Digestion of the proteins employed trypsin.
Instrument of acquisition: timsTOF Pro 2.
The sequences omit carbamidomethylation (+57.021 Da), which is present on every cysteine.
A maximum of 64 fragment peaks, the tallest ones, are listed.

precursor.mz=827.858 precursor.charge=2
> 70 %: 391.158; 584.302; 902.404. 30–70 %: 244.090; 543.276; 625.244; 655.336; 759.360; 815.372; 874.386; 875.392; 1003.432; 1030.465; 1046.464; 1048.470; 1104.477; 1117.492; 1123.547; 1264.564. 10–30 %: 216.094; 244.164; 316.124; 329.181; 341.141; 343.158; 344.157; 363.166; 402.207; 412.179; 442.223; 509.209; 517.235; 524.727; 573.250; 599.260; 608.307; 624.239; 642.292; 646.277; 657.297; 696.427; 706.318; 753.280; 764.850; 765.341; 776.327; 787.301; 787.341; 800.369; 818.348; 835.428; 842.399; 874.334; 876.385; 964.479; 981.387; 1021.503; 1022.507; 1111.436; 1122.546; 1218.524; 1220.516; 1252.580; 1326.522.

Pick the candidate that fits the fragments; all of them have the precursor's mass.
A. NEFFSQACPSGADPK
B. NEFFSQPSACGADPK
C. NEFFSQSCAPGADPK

Answer: C

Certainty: confident, 99%
Assignments: 584.302 y6 | 902.404 y9 | 391.158 b3 | 1117.492 y11 | 1264.564 y12 | 655.336 y7 | 244.090 b2 | 1030.465 y10 | 815.372 y8 | 706.318 y13++ | 244.164 y2 | 216.094 a2 | 363.166 a3